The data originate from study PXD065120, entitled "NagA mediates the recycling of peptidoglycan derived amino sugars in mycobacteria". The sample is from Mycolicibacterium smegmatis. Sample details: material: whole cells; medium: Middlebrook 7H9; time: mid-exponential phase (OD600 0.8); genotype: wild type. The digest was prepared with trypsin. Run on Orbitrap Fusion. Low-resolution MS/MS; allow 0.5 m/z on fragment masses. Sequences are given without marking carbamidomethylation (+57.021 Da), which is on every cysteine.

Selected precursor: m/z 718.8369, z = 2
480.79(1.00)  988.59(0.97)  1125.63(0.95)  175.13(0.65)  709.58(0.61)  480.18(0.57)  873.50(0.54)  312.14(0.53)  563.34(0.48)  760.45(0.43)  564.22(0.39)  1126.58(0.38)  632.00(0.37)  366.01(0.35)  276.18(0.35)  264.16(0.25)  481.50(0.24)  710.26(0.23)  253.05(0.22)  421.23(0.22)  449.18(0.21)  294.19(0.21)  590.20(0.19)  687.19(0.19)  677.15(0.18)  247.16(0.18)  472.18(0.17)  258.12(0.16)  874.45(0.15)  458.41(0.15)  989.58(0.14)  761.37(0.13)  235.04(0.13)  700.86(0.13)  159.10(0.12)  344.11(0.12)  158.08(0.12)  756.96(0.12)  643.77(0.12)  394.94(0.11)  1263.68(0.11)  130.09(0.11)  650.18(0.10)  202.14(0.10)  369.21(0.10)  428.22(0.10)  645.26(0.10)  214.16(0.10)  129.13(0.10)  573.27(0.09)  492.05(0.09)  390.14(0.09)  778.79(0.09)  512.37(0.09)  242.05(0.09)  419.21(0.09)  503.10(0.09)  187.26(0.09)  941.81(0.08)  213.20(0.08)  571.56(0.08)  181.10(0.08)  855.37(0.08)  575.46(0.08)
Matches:
1. SSHHDLGLWNDR | 0.99
Molecular formula: C61H89N21O20
Intensity explained: 51%
Backbone bonds with an ion: 5 of 11
Neutral mass: 1435.659 Da
Explained peaks: y1-NH3 or b2-NH3 = 158.08 | imm. W = 159.10 | y1 or b2 = 175.13 | b3-H2O = 294.19 | b3 = 312.14 | a4 = 421.23 | b4 = 449.18 | y9++ = 563.34 | y4-NH3 = 573.27 | y4 = 590.20 | y10++ or b11++ = 632.00 | precursor-H2O++ = 709.58 | y6 = 760.45 | y6 isotope = 761.37 | y7-H2O = 855.37 | y7 = 873.50 | y7 isotope = 874.45 | y8 = 988.59 | y8 isotope = 989.58 | y9 = 1125.63 | y9 isotope = 1126.58